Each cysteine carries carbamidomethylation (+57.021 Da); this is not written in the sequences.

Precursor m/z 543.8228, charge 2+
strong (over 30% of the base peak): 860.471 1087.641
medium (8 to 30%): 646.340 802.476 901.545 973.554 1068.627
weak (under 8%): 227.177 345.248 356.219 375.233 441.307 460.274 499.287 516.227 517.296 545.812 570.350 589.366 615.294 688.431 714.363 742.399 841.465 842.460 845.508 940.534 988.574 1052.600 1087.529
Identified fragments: 227.177 = b(2), 345.248 = y(3), 441.307 = b(3), 460.274 = y(4), 499.287 = y(5)-H2O, 516.227 = int K(hib)EGD, 517.296 = y(5), 570.350 = b(4), 646.340 = y(6), 742.399 = b(6), 841.465 = b(7), 842.460 = y(7)-H2O, 860.471 = y(7), 940.534 = b(8), 973.554 = y(8)
Possible sequences:
- LIK(hib)EGDVVK, probable, 90%
Modified residues: hydroxyisobutyrylation on K3; Molecular formula: C49H87N11O16; Mass error: -2.0 ppm; Share of listed intensity explained: 48%; Backbone bonds with an ion: 8 of 8; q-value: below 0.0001; Protein match: ATP synthase F(1) complex subunit alpha, mitochondrial (Atp5f1a, Q03265); Residues: 124-132; Measured neutral mass: 1085.631 Da; Order not shown by the fragments: none

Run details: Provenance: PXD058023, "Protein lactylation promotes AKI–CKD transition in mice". Sample source (organism): Mus musculus. The sample: material: kidney. Protein cleavage by trypsin. Run on timsTOF Pro. Note that fragments of known charge are reported as if singly charged.